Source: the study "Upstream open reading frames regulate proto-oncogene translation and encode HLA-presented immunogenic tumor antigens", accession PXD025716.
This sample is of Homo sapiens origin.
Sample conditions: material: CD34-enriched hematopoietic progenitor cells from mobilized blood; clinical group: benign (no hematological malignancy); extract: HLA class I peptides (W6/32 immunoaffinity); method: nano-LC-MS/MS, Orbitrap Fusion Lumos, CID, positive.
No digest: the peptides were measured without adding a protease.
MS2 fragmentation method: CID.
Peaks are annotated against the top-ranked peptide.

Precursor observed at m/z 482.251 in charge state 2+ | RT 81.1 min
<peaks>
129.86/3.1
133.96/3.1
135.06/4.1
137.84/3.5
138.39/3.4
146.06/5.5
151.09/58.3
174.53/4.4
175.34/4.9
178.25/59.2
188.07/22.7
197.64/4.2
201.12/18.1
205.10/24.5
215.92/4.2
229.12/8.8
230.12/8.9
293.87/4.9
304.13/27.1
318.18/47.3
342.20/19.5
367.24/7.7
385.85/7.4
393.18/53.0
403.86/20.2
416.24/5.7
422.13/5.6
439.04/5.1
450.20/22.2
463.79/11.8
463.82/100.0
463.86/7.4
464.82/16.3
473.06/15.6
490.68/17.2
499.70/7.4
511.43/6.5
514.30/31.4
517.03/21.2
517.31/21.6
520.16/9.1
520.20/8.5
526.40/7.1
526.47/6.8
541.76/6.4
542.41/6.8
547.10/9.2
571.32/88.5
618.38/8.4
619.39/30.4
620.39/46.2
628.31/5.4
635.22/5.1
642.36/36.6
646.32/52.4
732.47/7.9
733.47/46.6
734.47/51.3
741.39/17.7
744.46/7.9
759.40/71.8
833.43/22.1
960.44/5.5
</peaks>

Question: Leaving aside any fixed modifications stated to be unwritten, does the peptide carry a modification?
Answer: No modification to report.

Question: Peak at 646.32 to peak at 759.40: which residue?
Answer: A gap of 113.08 fits leucine or isoleucine (L/I), residue mass 113.08.

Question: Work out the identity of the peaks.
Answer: 205.10 = y1+ | 318.18 = y2+ | 514.30 = y4+ | 571.32 = y5+ | 642.36 = y6+ | 393.18 = b4+ | 450.20 = b5+ | 646.32 = b7+ | 759.40 = b8+ | 304.13 = b3-H2O+ | 628.31 = b7-H2O+ | 741.39 = b8-H2O+

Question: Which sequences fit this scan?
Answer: GTYAGPVLW
Match confidence: very strong
Also possible: -